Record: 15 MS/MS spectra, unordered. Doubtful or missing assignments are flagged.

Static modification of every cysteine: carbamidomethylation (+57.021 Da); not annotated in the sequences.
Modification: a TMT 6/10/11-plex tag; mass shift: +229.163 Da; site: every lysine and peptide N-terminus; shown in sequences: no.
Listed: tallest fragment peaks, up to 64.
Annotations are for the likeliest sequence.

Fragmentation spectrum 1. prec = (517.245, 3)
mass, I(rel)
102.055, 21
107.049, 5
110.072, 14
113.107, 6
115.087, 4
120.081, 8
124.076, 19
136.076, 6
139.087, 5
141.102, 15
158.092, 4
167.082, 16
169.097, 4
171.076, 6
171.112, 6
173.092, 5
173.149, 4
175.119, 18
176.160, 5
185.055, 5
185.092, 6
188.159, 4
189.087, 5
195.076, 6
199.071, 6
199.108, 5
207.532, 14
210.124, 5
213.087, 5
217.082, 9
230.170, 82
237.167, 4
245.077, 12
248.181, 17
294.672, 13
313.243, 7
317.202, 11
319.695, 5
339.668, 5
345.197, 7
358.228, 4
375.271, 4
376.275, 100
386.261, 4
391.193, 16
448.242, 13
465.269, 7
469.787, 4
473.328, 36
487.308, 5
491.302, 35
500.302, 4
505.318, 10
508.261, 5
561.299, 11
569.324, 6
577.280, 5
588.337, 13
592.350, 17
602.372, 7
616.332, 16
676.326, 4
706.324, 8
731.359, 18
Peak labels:
- 376.275: y1 +K
- 491.302: y2 +D
- 592.350: y3 +T
- 317.202: b1 +S
- 448.242: b2 +M
- 616.332: b4-H3PO4
- 731.359: b5-H3PO4
- 102.055: immonium E
- 230.170: intact tag
Best match: SMS[+79.9663]VDETDK
Confidence: very strong
Modifications: phosphorylation on S3 | Bond coverage: 5 of 8

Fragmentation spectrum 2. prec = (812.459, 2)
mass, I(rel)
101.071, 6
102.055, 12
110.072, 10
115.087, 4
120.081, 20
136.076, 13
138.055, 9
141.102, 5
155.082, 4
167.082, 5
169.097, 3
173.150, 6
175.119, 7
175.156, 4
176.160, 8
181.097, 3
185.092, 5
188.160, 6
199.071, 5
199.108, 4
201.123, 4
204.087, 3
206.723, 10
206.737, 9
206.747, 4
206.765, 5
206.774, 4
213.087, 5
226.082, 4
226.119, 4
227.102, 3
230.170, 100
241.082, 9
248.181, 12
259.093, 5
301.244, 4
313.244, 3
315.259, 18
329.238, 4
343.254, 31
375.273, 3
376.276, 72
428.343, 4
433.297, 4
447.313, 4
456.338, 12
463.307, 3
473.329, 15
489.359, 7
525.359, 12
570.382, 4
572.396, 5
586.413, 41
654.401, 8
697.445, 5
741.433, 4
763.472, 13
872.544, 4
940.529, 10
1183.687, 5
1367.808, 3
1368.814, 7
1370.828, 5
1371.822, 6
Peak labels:
- 376.276: y1 +K
- 489.359: y2 +L
- 586.413: y3 +P
- 872.544: y6 +SAQ
- 343.254: b1 +L
- 456.338: b2 +L
- 697.445: y4-NH3
- 1183.687: y9-H3PO4
- 525.359: b3-H3PO4
- 654.401: b4-H3PO4
- 741.433: b5-H3PO4
- 940.529: b7-H3PO4
- 315.259: a1
- 428.343: a2
- 763.472: p-H3PO4++
- 101.071: immonium Q
- 102.055: immonium E
- 230.170: intact tag
Best match: LLS[+79.9663]ESAQPLK
Confidence: very strong
Modifications: phosphorylation on S3 | Bond coverage: 6 of 9

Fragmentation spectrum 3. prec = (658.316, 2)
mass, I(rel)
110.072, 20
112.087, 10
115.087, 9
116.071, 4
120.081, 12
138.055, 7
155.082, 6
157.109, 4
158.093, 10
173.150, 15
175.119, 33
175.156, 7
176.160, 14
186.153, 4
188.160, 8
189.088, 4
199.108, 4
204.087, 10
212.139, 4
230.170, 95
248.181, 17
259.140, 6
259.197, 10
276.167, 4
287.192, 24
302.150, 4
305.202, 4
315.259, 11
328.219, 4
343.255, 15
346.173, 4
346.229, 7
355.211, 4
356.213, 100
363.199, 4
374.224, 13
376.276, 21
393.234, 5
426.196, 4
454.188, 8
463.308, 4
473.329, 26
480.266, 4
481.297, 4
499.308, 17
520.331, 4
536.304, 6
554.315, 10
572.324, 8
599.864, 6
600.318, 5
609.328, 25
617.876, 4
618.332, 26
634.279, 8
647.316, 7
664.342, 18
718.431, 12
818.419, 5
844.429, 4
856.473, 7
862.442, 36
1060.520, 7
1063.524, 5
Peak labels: no ion series assigned
Best match: none found

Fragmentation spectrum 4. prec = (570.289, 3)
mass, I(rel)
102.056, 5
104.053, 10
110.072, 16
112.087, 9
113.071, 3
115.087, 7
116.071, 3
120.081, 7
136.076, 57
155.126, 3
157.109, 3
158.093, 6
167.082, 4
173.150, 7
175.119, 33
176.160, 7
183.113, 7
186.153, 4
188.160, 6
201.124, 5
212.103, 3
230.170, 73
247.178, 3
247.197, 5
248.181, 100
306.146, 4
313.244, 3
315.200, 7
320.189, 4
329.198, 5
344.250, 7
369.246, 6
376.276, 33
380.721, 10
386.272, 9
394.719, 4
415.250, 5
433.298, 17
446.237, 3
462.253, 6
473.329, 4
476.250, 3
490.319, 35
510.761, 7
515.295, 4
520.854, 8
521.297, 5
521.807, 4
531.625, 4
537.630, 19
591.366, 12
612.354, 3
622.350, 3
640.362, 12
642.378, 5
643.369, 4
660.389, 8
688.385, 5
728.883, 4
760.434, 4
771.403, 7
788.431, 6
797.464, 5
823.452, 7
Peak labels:
- 376.276: y1 +K
- 433.298: y2 +G
- 490.319: y3 +G
- 591.366: y4 +T
- 386.272: b1 +R
- 329.198: b4++ +PSS
- 788.431: b5 +M
- 394.719: b5++
- 476.250: b6++ +Y
- 660.389: y5-H3PO4
- 823.452: y6-H3PO4
- 640.362: b4-NH3
- 320.189: b4-H2O++
- 771.403: b5-NH3
- 510.761: b7-H3PO4++
- 760.434: a5
- 537.630: p-H3PO4+++
- 104.053: immonium M
- 112.087: immonium R-NH3
- 136.076: immonium Y
- 230.170: intact tag
Best match: RPSSMYS[+79.9663]TGGK
Confidence: very strong
Modifications: phosphorylation on S7 | Bond coverage: 8 of 10

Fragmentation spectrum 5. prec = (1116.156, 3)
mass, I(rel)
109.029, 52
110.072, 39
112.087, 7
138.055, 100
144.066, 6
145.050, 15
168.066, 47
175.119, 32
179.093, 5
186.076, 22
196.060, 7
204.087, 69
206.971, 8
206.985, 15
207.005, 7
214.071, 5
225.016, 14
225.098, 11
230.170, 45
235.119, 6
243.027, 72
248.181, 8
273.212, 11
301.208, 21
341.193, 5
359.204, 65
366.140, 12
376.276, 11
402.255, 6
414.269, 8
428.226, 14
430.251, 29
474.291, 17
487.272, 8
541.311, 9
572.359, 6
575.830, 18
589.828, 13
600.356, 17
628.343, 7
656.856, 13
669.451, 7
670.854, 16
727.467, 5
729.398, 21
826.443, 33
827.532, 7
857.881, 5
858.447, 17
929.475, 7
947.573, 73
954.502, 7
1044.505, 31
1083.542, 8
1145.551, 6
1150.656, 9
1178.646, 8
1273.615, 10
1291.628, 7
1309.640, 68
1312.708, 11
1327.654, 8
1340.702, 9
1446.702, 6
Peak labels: no ion series assigned
Best match: unknown

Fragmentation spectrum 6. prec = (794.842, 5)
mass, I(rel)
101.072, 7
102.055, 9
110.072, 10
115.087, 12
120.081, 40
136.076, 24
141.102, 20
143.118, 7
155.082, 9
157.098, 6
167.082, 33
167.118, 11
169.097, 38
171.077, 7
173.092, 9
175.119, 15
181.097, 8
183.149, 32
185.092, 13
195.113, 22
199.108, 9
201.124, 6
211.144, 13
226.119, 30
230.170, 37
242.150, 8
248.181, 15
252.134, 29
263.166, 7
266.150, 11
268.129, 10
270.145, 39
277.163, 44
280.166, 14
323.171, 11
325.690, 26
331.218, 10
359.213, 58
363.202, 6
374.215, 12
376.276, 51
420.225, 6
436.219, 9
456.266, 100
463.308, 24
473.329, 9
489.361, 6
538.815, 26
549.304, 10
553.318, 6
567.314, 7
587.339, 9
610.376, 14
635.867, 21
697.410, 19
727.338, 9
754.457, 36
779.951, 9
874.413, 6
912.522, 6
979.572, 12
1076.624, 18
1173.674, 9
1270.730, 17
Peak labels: no ion series assigned
Best match: no confident match

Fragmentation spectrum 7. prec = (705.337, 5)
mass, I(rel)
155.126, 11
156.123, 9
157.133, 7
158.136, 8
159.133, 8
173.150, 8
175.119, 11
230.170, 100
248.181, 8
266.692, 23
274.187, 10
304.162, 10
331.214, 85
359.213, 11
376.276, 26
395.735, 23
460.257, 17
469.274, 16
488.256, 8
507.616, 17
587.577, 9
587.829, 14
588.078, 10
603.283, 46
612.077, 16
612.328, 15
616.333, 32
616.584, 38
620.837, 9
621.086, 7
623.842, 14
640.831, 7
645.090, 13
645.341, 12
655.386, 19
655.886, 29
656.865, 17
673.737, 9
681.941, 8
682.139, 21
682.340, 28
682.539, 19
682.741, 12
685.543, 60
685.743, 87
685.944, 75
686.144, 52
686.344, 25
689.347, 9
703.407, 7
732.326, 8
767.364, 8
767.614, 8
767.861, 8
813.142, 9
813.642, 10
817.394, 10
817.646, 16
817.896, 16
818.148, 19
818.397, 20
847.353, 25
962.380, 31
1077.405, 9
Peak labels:
- 376.276: y1 +K
- 266.692: y2++ +R
- 331.214: y3++ +E
- 395.735: y4++ +E
- 460.257: y5++ +E
- 703.407: y7++ +KE
- 469.274: y7+++
- 507.616: y8+++ +D
- 359.213: b1 +E
- 488.256: b2 +E
- 603.283: b3 +D
- 732.326: b4 +E
- 847.353: b5 +D
- 962.380: b6 +D
- 1077.405: b7 +D
- 685.543: p-H3PO4^5
- 230.170: intact tag
- 685.743: p-H3PO4^5 M+1
- 685.944: p-H3PO4^5 M+2
- 686.144: p-H3PO4^5 M+3
Best match: EEDEDDDRKS[+79.9663]EDDKEEEERK via the M+1 peak
Confidence: very strong
Modifications: phosphorylation on S10 | Bond coverage: 14 of 19

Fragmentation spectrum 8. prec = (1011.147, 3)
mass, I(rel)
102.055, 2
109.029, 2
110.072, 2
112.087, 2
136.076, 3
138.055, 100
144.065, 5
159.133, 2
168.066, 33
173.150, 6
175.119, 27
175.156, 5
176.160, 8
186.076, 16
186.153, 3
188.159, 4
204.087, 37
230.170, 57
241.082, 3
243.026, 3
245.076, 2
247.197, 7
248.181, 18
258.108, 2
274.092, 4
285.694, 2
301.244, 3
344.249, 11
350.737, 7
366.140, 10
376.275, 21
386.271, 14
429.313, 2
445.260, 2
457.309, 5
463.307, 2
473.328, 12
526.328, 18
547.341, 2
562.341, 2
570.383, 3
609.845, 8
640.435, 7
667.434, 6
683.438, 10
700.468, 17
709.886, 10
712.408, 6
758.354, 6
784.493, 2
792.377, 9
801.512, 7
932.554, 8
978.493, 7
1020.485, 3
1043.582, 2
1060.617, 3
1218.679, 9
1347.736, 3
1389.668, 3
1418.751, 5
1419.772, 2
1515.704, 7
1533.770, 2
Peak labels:
- 175.119: y1 +R
- 700.468: y4 +PAK
- 350.737: y4++
- 801.512: y5 +T
- 932.554: y6 +M
- 1060.617: y7 +Q
- 1218.679: y9 +GT
- 609.845: y9++
- 1347.736: y10 +E
- 1418.751: y11 +A
- 709.886: y11++
- 1533.770: y12 +D
- 386.271: b1 +R
- 457.309: b2 +A
- 683.438: y4-NH3
- 784.493: y5-NH3
- 1043.582: y7-NH3
- 526.328: b3-H3PO4
- 712.408: b4-H3PO4
- 792.377: b4-H2O
- 1515.704: b12-H3PO4
- 758.354: b12-H3PO4++
- 429.313: a2
- 978.493: p-H3PO4+++
- 258.108: int. AEG
- 102.055: immonium E
- 112.087: immonium R-NH3
- 230.170: intact tag
- 1419.772: y11 M+1
Best match: RAS[+79.9663]WASENGETDAEGTQMTPAKR
Confidence: moderate
Also possible: RASWAS[+79.9663]ENGETDAEGTQMTPAKR - very weak

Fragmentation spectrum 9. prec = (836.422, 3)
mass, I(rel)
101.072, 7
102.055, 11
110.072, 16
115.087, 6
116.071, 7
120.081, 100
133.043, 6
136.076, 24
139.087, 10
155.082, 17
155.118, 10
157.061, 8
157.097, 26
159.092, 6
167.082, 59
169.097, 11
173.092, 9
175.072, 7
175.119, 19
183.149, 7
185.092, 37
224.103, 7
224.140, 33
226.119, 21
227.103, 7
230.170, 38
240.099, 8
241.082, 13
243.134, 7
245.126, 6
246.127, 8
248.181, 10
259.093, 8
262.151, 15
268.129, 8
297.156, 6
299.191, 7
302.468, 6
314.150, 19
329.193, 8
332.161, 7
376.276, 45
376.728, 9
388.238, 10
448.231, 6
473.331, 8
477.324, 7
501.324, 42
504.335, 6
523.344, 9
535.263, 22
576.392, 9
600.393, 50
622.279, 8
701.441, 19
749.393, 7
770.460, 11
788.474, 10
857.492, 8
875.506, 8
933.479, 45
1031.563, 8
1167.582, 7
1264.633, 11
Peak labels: no ion series assigned
Best match: no reliable match

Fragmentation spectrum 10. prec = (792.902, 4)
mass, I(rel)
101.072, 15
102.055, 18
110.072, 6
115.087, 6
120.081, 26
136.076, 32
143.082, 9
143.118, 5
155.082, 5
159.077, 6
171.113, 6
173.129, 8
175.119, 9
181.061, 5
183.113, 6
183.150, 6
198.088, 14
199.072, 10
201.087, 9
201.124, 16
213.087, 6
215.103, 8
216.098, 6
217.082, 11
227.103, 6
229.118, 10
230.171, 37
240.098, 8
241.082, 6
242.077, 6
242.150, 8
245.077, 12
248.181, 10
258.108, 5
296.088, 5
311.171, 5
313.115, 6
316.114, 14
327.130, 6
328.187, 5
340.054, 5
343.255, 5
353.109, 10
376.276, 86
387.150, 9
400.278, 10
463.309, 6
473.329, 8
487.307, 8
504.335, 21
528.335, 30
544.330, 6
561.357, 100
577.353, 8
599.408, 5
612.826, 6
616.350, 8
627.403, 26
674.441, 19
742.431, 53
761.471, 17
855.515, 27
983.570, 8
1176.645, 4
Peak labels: no ion series assigned
Best match: not identified

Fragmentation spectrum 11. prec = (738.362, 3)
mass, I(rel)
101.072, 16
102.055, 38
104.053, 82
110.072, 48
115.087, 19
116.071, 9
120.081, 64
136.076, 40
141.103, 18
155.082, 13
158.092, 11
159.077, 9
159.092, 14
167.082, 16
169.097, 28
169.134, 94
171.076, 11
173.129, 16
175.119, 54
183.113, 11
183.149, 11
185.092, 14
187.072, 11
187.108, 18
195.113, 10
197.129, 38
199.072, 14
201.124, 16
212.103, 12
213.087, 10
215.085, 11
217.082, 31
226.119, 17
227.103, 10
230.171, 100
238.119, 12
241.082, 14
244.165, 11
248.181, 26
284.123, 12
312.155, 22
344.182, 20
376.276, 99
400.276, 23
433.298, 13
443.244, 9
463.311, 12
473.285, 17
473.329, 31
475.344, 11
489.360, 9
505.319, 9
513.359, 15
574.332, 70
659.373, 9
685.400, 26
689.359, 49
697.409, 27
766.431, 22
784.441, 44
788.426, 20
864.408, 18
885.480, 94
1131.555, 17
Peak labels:
- 175.119: y1 +R
- 473.285: y5
- 574.332: y6 +T
- 689.359: y7 +D
- 788.426: y8 +V
- 885.480: y9 +P
- 443.244: y9++
- 400.276: b2 +GL
- 513.359: b3 +L
- 158.092: y1-NH3
- 697.409: b5-H3PO4
- 784.441: b6-H3PO4
- 864.408: b6-H2O
- 1131.555: b9-H3PO4
- 312.155: int. DVP
- 104.053: immonium M
- 230.171: intact tag
Best match: GLLS[+79.9663]DSMTDVPVDTGVAAR
Confidence: strong
Modifications: phosphorylation on S4 | Bond coverage: 8 of 18

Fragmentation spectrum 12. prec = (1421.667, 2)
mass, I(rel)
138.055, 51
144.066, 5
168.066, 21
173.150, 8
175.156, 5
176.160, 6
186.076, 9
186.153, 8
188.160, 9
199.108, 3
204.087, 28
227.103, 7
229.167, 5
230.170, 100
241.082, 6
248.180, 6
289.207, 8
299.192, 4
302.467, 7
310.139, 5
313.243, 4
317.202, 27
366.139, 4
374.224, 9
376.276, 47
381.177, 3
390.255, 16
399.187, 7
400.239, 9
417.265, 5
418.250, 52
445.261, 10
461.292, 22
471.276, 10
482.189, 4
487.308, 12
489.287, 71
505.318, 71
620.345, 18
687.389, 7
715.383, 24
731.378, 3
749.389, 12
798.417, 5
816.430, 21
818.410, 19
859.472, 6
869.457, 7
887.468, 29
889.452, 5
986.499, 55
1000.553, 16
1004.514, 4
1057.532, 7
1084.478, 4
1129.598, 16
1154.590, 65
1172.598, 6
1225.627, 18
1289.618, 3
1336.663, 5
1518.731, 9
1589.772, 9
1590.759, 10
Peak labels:
- 376.276: y1 +K
- 505.318: y2 +E
- 620.345: y3 +D
- 749.389: y4 +E
- 1084.478: y7 +PAS[+79.9663]
- 317.202: b1 +S
- 418.250: b2 +T
- 489.287: b3 +A
- 715.383: b5 +PE
- 816.430: b6 +T
- 887.468: b7 +A
- 1000.553: b8 +I
- 1129.598: b9 +E
- 1289.618: b10 +C
- 1518.731: b12 +TQ
- 1589.772: b13 +A
- 487.308: y2-H2O
- 731.378: y4-H2O
- 818.410: y5-H3PO4
- 889.452: y6-H3PO4
- 986.499: y7-H3PO4
- 1057.532: y8-H3PO4
- 1154.590: y9-H3PO4
- 1225.627: y10-H3PO4
- 400.239: b2-H2O
- 471.276: b3-H2O
- 798.417: b6-H2O
- 869.457: b7-H2O
- 289.207: a1
- 390.255: a2
- 461.292: a3
- 687.389: a5
- 859.472: a7
- 199.108: int. PE-CO
- 227.103: int. PE
- 399.187: int. TAPE
- 230.170: intact tag
- 1590.759: b13 M+1
Best match: STAPETAIECTQAPAPAS[+79.9663]EDEK via the M+1 peak
Confidence: very strong
Modifications: phosphorylation on S18 | Bond coverage: 16 of 21

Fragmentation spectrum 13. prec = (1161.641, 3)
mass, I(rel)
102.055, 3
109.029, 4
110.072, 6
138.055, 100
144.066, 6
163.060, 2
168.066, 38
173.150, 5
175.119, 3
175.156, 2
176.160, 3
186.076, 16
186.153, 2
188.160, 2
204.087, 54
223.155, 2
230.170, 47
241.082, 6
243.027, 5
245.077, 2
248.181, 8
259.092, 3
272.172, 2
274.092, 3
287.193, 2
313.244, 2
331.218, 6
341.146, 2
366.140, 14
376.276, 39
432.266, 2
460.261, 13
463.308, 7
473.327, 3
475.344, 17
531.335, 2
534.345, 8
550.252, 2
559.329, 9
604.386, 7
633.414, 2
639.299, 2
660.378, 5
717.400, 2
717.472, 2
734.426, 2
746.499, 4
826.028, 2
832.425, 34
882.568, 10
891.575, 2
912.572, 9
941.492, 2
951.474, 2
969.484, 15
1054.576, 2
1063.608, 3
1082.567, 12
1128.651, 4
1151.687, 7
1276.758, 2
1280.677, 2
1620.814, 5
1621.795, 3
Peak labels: no ion series assigned
Best match: no peptide assigned

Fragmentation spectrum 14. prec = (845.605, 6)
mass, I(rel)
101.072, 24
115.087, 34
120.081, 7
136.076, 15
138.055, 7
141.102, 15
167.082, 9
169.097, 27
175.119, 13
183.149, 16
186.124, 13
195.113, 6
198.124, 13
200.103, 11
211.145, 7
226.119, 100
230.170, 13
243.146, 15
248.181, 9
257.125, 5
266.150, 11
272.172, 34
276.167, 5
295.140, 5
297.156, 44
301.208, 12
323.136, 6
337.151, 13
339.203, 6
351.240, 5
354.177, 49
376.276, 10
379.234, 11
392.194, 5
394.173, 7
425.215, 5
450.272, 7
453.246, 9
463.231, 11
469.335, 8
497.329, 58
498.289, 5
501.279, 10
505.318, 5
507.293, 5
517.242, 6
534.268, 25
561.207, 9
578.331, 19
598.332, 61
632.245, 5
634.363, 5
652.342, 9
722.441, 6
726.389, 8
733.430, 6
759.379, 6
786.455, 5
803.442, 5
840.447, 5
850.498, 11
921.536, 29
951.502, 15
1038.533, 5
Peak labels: no ion series assigned
Best match: unknown

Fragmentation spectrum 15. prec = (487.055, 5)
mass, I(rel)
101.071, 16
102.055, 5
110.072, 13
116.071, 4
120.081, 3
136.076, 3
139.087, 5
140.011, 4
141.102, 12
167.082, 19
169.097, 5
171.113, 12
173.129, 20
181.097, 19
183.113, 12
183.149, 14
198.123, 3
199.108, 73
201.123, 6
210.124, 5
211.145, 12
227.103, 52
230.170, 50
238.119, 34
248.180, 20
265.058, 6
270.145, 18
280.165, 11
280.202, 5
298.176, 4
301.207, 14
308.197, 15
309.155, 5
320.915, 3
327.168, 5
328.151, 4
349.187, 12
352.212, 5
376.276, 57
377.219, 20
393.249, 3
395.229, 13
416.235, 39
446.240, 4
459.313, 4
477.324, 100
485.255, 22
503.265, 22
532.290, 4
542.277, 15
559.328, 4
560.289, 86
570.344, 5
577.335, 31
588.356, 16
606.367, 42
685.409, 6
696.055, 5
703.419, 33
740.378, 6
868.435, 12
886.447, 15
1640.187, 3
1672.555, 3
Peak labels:
- 376.276: y1 +K
- 477.324: y2 +T
- 606.367: y3 +E
- 703.419: y4 +P
- 352.212: y4++
- 301.207: b1 +A
- 416.235: b2 +D
- 503.265: b3 +S
- 560.289: b4 +G
- 886.447: b7 +PTQ
- 459.313: y2-H2O
- 588.356: y3-H2O
- 685.409: y4-H2O
- 485.255: b3-H2O
- 542.277: b4-H2O
- 740.378: b6-H2O
- 868.435: b7-H2O
- 532.290: a4
- 141.102: int. PA-CO
- 169.097: int. PA
- 171.113: int. PT-CO
- 173.129: int. LS-CO
- 181.097: int. PT-H2O
- 183.113: int. LS-H2O
- 183.149: int. PL-CO
- 199.108: int. PT
- 201.123: int. LS
- 211.145: int. PL
- 227.103: int. PE
- 265.058: int. S[+79.9663]P
- 280.165: int. PLS-H2O
- 298.176: int. PLS
- 308.197: int. PPL
- 309.155: int. PTQ-H2O
- 327.168: int. PTQ
- 328.151: int. PET
- 395.229: int. PPLS
- 101.071: immonium Q
- 102.055: immonium E
- 230.170: intact tag
Best match: ADSGPTQPPLSLS[+79.9663]PAPETK
Confidence: moderate
Also possible: ADSGPTQPPLS[+79.9663]LSPAPETK - very weak

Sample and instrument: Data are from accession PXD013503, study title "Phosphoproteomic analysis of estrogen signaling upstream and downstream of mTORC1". The sample derives from Homo sapiens. The mass spectrometer was Q Exactive.